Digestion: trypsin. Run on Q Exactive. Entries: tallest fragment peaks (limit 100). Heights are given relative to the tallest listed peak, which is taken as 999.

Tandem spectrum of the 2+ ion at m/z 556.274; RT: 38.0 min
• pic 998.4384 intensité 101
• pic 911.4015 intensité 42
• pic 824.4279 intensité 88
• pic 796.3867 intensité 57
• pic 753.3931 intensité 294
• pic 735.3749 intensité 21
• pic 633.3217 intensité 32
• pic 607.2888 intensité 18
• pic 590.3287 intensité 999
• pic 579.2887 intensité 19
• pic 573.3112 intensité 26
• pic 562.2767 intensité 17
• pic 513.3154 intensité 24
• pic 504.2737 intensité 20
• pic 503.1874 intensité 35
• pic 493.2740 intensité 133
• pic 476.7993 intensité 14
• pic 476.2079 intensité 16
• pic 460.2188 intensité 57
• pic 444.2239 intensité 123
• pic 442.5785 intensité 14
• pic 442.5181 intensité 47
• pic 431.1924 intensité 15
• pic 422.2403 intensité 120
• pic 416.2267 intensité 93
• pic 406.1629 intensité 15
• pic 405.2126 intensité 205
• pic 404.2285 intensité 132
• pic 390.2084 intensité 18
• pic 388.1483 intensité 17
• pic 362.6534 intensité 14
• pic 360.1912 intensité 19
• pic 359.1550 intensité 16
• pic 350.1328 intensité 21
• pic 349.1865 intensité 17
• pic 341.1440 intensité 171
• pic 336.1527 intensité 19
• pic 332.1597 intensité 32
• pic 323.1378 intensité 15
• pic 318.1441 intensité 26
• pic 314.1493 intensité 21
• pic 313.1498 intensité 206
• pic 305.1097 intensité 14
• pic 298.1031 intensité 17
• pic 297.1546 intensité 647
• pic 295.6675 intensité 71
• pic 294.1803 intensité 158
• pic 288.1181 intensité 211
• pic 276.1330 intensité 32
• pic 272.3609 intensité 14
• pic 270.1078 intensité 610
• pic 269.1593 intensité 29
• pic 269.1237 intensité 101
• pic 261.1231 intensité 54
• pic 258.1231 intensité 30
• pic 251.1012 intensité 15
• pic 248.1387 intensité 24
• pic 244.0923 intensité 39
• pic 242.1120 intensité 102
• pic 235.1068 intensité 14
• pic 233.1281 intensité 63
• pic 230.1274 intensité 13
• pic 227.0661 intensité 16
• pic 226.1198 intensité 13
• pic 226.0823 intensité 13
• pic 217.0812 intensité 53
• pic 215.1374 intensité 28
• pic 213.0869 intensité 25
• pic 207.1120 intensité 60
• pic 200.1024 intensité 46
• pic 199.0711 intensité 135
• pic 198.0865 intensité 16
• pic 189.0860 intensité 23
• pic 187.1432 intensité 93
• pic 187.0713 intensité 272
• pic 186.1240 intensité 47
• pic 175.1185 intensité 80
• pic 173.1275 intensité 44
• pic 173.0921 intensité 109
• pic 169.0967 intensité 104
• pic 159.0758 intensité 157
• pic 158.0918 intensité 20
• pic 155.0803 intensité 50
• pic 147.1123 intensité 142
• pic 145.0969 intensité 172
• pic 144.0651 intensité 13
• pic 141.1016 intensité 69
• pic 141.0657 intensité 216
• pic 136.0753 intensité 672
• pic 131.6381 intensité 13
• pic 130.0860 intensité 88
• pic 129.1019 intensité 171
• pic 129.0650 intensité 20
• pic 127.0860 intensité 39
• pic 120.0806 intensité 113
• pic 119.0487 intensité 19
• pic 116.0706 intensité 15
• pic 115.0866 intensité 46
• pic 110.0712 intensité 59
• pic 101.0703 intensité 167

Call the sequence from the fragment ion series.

For precursor m/z 556.274 and charge 2+: neutral mass 1110.533 Da.

The y ladder begins at 19.018 (water plus a proton) and is read from the C-terminus:
y1 147.1123: +128.0945 = K
y2 294.1803: +147.0680 = F
y3 422.2403: +128.0600 = Q
y4 493.2740: +71.0337 = A
y5 590.3287: +97.0547 = P
y6 753.3931: +163.0644 = Y
y7 824.4279: +71.0348 = A
From the final y ion to the full peptide (MH+): 287.11 = a gap (could be T + W, in either order)

b ions in order from the N-terminus, measured from a proton (1.007):
b? 187.0713: +186.0640 = a gap (could be W, or A + D, or E + G, in either order)
b? 288.1181: +101.0468 = T
b? 359.1550: +71.0369 = A

From these steps alone: [186.0640]TAYPAQFK.

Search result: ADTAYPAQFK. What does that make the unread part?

The gap of 186.0640 is AD, calculated 186.064.
Calculated mass 1110.535 Da; observed 1110.533 Da.

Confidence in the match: 99%
Peak labels: 590.3287: y5, 136.0753: imm Y, 297.1546: internal PAQ, 270.1078: b3-H2O, 753.3931: y6, 187.0713: b2, 288.1181: b3, 405.2126: y3-NH3, 145.0969: internal TA-CO, 341.1440: b4-H2O, 129.1019: y1-H2O, 101.0703: imm Q, 294.1803: y2, 159.0758: a2, 147.1123: y1, 199.0711: internal DT-H2O, 493.2740: y4, 404.2285: y3-H2O, 444.2239: internal PAQF, 422.2403: y3, 120.0806: imm F, 173.0921: internal TA, 169.0967: internal PA, 824.4279: y7, 130.0860: y1-NH3, 295.6675: y5^2+, 141.1016: internal PA-CO, 233.1281: internal YP-CO, 207.1120: internal AY-CO, 460.2188: internal YPAQ, 261.1231: internal YP, 217.0812: internal DT, 155.0803: internal TA-H2O, 200.1024: internal AQ, 332.1597: internal AYP, 276.1330: internal QF, 318.1441: internal TAY-H2O, 248.1387: internal QF-CO, 189.0860: internal DT-CO, 336.1527: internal TAY, 359.1550: b4, 235.1068: internal AY